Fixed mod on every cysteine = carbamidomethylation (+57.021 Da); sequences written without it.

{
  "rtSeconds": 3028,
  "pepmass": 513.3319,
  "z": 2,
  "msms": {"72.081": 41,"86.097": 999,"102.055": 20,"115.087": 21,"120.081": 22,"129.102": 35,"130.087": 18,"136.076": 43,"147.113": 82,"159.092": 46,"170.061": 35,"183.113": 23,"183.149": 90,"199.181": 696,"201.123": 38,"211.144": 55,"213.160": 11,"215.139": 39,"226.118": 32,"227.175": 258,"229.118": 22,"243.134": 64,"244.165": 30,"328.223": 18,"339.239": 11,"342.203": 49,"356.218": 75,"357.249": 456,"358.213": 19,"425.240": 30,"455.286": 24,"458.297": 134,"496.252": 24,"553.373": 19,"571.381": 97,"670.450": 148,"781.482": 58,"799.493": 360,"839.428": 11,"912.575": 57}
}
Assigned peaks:
ion	m/z
y1 +K	147.11
y3 +PL	357.25
y4 +T	458.30
y5 +L	571.38
y6 +V	670.45
y7 +E	799.49
y8 +L	912.58
b2 +LL	227.18
b3 +E	356.22
b4 +V	455.29
y1-H2O	129.10
y1-NH3	130.09
y3-H2O	339.24
y5-H2O	553.37
y7-H2O	781.48
a2	199.18
a3	328.22
int(PL-CO)	183.15
int(EV-CO)	201.12
int(PL)	211.14
int(VL)	213.16
int(LT)	215.14
int(EV)	229.12
int(LE)	243.13
int(LEV)	342.20
V immonium	72.08
L/I immonium	86.10
E immonium	102.06
Shortlist:
#1 LLEVLTPLK (confident)
Modifications: none
Formula: C49H88N10O13
Intensity explained: 92%
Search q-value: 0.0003
Protein: Uncharacterized glycosyltransferase sll0501 (sll0501, Q55487)
Measured neutral mass: 1024.649 Da
Residues whose order the peaks leave open: P7-L8

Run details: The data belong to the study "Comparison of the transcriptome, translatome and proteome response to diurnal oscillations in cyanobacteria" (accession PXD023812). Derived from Synechocystis sp. PCC 6803 substr. GT-I. Sample details: strain: PCC 6803 substrain GT-I; material: cells; medium: BG-11; setting: turbidostat photobioreactor, artificial day-night light regime, 7% CO2. The digesting enzyme was trypsin. The fragmentation method was HCD, and the measurements were made on Q Exactive HF.